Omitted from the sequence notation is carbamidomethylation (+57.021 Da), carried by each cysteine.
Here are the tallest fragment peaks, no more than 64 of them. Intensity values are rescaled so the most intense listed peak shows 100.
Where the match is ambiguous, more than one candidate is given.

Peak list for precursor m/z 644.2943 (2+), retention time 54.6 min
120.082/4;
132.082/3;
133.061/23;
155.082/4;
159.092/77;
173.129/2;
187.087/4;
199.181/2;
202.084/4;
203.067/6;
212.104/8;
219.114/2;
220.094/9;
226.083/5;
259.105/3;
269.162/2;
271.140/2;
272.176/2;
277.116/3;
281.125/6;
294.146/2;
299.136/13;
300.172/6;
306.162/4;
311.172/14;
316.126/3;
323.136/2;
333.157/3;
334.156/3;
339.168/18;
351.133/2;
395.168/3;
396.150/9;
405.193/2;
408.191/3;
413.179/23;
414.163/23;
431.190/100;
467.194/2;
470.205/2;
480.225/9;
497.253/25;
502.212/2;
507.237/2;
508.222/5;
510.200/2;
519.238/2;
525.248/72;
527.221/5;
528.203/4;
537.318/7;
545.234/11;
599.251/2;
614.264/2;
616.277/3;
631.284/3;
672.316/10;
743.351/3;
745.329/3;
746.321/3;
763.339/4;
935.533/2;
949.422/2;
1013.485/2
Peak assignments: y(5) (431.19), imm W (159.09), b(4) (525.25), a(4) (497.25), y(1) (133.06), y(5)-H2O (413.18), y(5)-NH3 (414.16), b(3) (339.17), a(3) (311.17), int. PGGS (299.14), y(6) (545.23), b(5) (672.32), y(2) (220.09), int. NP (212.10), int. LW (300.17), y(2)-NH3 (203.07), y(6)-H2O (527.22), b(4)-NH3 (508.22), b(2) (226.08), y(6)-NH3 (528.20), imm F (120.08), int. PG (155.08), int. WF-CO (306.16), y(8) (763.34), y(2)-H2O (202.08), y(3) (277.12), y(7) (616.28), y(3)-H2O (259.11), y(4)-H2O (316.13), y(8)-H2O (745.33), int. WF (334.16), b(6) (743.35), int. FAN (333.16), int. LW-CO (272.18), b(4)-H2O (507.24), int. WFA (405.19), int. WFAN (519.24), y(9) (949.42), int. FA (219.11)
Best hit: (-17.03)-QNLWFANPGGSN
Confidence in the match: 99%
Runners-up: none in contention
Modified residues: cyclisation to pyroglutamate on the N-terminus
Chemical formula: C58H78N16O18
Calculated monoisotopic mass: 1286.5680 Da
Intensity explained: 87%
Cleavages seen: 9 of 11
Measured neutral mass: 1286.574 Da
Order not fixed by the main ion series: Q1-N2, P8-G9

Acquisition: Derived from Homo sapiens. Precursor fragmentation: HCD.